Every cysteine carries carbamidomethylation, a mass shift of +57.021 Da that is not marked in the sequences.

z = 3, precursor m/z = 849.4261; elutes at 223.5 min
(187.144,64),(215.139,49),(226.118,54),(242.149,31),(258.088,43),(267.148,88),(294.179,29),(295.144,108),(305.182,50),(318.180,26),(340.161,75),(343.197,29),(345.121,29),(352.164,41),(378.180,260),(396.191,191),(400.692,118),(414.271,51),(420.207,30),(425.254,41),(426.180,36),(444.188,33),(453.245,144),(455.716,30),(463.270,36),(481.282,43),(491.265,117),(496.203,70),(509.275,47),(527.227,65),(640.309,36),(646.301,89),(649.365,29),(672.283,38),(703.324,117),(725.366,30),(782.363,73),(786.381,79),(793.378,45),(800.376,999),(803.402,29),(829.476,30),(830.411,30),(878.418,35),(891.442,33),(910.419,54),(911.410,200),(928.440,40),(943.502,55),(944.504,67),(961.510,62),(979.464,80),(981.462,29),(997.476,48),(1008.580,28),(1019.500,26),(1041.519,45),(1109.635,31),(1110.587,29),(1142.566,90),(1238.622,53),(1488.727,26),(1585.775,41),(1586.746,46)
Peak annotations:
187.144 internal TI-CO
215.139 internal TI
226.118 internal PQ
242.149 internal LQ
258.088 internal PC
267.148 a2
295.144 b2
305.182 y3
340.161 internal PQN
343.197 internal TLQ
345.121 internal PCS
352.164 y7++
378.180 b3-H2O
396.191 b3
400.692 y8++
420.207 y4
444.188 internal PCSV
453.245 internal IPQN
455.716 y9-H2O++
481.282 a4
491.265 b4-H2O
496.203 internal PGPED
509.275 b4
646.301 y6
703.324 y7
782.363 y8-H2O
793.378 y15++
800.376 y8
830.411 b7-H2O
910.419 y9-H2O
911.410 y9-NH3
928.440 y9
943.502 b8-H2O
961.510 b8
1019.500 y19++
1041.519 y10
1142.566 y11
Top hit: FFTIPQNLPCSVTLQPGPEDTGK
Probability: 99%
Modifications: only the fixed ones
Monoisotopic mass: 2545.2523 Da
Organism: Homo sapiens
Residues the ladder does not order: P5-L8, P9-V12, P18-E19, T21-K23

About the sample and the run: Sample organism: Homo sapiens. Fragmentation used: HCD.